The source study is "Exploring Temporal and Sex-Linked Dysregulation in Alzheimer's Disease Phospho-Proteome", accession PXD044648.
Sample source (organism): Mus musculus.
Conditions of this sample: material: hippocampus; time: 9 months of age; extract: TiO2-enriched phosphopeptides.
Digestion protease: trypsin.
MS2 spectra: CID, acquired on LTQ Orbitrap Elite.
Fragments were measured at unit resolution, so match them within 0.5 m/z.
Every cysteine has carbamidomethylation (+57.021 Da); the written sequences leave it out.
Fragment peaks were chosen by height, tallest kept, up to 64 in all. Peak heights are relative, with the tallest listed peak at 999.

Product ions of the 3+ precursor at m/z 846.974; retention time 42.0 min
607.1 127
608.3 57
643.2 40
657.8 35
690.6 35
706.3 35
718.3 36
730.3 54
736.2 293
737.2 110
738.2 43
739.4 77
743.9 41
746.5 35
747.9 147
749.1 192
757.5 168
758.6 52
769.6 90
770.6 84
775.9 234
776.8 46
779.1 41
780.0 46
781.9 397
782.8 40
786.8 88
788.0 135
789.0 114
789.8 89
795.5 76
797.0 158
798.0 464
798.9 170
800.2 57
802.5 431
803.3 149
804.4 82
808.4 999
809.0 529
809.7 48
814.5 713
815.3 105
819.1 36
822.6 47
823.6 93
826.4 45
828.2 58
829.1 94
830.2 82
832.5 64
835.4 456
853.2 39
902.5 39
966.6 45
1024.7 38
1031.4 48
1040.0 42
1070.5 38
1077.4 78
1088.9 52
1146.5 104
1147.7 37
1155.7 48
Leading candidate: NDGVKESS[+79.9663]ES[+79.9663]TNT[+79.9663]TIEDEDTK
Estimated probability: 0.15
Other possibilities: NDGVKESS[+79.9663]ES[+79.9663]TNTT[+79.9663]IEDEDTK (0.10); NDGVKESS[+79.9663]EST[+79.9663]NT[+79.9663]TIEDEDTK (0.10); NDGVKES[+79.9663]SES[+79.9663]TNT[+79.9663]TIEDEDTK (0.05)
The doubt is over which residue is modified.
Observed mass: 2537.900 Da
Labelled peaks for the first candidate: 607.1: y5; 643.2: b6; 718.3: y6-H2O; 730.3: b7; 736.2: y6; 737.2: y6 isotope; 746.5: b13-H3PO4++; 757.5: y12++; 797.0: b14-H3PO4++; 809.0: y20+++; 814.5: precursor-H3PO4+++; 902.5: b15++; 1040.0: b18-H3PO4++; 1077.4: y17++; 1088.9: b18++; 1146.5: b19++ or y19-H2O++